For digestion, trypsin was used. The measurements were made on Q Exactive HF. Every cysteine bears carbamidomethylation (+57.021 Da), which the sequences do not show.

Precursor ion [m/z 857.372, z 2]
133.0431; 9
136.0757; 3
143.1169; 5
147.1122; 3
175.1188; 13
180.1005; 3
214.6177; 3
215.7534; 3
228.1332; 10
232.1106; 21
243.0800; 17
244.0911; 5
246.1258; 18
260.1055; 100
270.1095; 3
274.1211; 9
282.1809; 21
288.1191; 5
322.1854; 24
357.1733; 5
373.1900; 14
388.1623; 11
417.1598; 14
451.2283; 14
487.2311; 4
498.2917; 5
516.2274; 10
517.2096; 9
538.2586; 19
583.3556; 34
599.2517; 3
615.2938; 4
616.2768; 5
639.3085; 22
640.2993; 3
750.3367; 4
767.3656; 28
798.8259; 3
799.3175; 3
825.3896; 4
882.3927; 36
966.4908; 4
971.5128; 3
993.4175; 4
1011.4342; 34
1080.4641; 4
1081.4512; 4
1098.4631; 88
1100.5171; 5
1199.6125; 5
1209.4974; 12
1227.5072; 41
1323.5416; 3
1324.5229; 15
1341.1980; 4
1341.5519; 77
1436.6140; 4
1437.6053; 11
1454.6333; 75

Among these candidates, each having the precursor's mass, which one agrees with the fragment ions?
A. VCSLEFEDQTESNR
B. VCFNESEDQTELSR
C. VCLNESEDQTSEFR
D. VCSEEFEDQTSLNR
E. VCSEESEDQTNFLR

VCLNESEDQTSEFR, labeled C. Series b and y, matched ions: 4 for A, 3 for B, 16 for C, 3 for D and 3 for E.

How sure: 0.99
What each peak is: y1 at 175.1188, y2 at 322.1854, y3 at 451.2283, y4 at 538.2586, y5 at 639.3085, y6 at 767.3656, y7 at 882.3927, y8 at 1011.4342, y9 at 1098.4631, y10 at 1227.5072, y11 at 1341.5519, y12 at 1454.6333, b2 at 260.1055, b3 at 373.1900, b4 at 487.2311, b5 at 616.2768, y6-17 at 750.3367, y8-18 at 993.4175, y9-18 at 1080.4641, y10-18 at 1209.4974, y11-18 at 1323.5416, y11-17 at 1324.5229, y12-18 at 1436.6140, y12-17 at 1437.6053, y13-18^2+ at 798.8259, y13-17^2+ at 799.3175, b5-17 at 599.2517, a2 at 232.1106, internal LN at 228.1332, internal NE at 244.0911, internal CL-28 at 246.1258, internal CL at 274.1211, internal LNE at 357.1733, internal CLN at 388.1623, internal CLNE at 517.2096, immonium C(cam) at 133.0431